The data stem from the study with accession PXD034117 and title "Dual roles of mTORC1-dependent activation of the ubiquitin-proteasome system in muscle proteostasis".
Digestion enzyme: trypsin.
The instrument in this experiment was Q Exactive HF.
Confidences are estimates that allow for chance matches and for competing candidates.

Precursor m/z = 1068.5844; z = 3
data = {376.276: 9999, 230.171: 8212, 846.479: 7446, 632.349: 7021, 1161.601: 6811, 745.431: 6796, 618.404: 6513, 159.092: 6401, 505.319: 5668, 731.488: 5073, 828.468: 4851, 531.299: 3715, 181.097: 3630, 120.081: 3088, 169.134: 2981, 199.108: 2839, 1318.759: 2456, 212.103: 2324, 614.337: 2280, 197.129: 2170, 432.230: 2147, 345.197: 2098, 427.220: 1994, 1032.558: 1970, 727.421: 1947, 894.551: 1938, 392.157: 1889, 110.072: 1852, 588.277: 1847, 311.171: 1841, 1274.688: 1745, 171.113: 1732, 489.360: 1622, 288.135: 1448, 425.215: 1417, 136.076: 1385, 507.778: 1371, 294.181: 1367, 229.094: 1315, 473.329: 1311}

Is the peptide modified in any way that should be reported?
Yes, this peptide carries a TMT 6/10/11-plex tag on the N-terminus and a TMT 6/10/11-plex tag on K25.

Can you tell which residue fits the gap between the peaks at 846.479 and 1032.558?
Observed 186.079, residue mass 186.079, matched to tryptophan (W).

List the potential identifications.
[+229.1629]-DSVTITWEIPTIDGGAPVNNYIIEK[+229.1629] [0.99]

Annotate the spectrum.
- 136.076: Imm-Y
- 159.092: Imm-W
- 169.134: internal PV-CO
- 171.113: internal PT-CO
- 181.097: internal PT-H2O
- 197.129: internal PV
- 199.108: internal PT
- 229.094: internal NN
- 230.171: intact tag
- 288.135: internal TW
- 311.171: internal PVN
- 345.197: b1
- 376.276: y1
- 392.157: internal NNY
- 425.215: internal PVNN
- 427.220: internal PTID
- 432.230: b2
- 505.319: y2
- 531.299: b3
- 588.277: internal PVNNY
- 614.337: b4-H2O
- 618.404: y3
- 632.349: b4
- 727.421: b5-H2O
- 731.488: y4
- 745.431: b5
- 828.468: b6-H2O
- 846.479: b6
- 894.551: y5
- 1032.558: b7
- 1161.601: b8
- 1274.688: b9
- 1318.759: y9

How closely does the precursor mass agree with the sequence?
The calculated m/z is 1068.5795, so the error is +4.6 ppm.

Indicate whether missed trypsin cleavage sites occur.
No missed cleavages.

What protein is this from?
Titin (Ttn, A2ASS6), residues 31341 to 31365.